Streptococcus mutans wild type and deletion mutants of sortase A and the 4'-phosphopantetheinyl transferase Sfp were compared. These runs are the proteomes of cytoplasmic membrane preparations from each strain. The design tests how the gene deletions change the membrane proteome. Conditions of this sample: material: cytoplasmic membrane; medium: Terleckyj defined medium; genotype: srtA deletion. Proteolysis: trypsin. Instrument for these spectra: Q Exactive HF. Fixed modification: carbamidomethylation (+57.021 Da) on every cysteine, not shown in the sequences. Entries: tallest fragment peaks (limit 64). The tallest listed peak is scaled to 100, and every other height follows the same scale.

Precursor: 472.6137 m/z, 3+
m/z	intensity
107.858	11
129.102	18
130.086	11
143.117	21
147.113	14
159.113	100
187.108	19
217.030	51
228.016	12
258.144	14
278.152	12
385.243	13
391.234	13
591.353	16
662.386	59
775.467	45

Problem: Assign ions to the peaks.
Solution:
147.113,y_1
278.152,y_2
391.234,y_3
591.353,y_5
662.386,y_6
775.467,y_7
187.108,b_2
258.144,b_3
129.102,y_1-H2O
130.086,y_1-NH3
159.113,a_2
385.243,int(IIAS)

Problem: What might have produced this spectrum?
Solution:
#1 SVAVNGIIASILMK (99%)